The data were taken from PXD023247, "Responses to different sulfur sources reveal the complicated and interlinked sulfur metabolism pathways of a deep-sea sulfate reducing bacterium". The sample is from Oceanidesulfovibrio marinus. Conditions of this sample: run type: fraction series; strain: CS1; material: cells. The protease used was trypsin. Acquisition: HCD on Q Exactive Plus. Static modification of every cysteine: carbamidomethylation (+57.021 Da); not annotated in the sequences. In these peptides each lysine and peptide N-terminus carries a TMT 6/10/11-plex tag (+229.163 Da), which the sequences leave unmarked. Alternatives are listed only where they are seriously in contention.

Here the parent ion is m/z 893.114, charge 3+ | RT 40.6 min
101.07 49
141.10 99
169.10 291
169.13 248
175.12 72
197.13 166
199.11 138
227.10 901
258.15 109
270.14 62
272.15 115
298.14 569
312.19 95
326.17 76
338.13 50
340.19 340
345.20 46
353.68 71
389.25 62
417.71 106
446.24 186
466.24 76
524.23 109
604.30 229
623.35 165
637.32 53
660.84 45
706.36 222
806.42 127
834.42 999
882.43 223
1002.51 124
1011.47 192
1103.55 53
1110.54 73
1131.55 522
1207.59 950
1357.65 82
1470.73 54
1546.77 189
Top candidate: DTPYQPAEPEIPVEGSDAYTLR
How sure: high, 99%
Theoretical neutral mass: 2676.3122 Da | Intensity explained: 92% | Bonds covered: 14 of 21 | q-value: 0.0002 | Protein: Anti-sigma factor antagonist (DQK91_01425, A0A6P1ZM65) | Position in protein: 25-46 | Precursor neutral mass: 2676.320 Da | Order not shown by the fragments: P3-Y4, P6-A7, P9-E10, G15-D17, A18-Y19, T20-L21
Peak identities:
  834.42 b5
  1207.59 y11
  227.10 EP internal
  298.14 PAE internal
  1131.55 b8
  340.19 PEI internal
  169.10 PA internal
  169.13 PV-CO internal
  604.30 y11^2
  882.43 y8
  706.36 b4
  1011.47 y9
  1546.77 y14
  446.24 b2
  197.13 PV internal
  623.35 y5
  199.11 TP internal
  806.42 a5
  1002.51 b7
  524.23 PAEPE internal
  141.10 PA-CO internal
  1357.65 b10
  326.17 PVE internal
  1110.54 y10
  175.12 y1
  389.25 y3
  1470.73 b11
  637.32 PAEPEI internal
  1103.55 a8
  101.07 Q immonium
  345.20 b1
  660.84 y12^2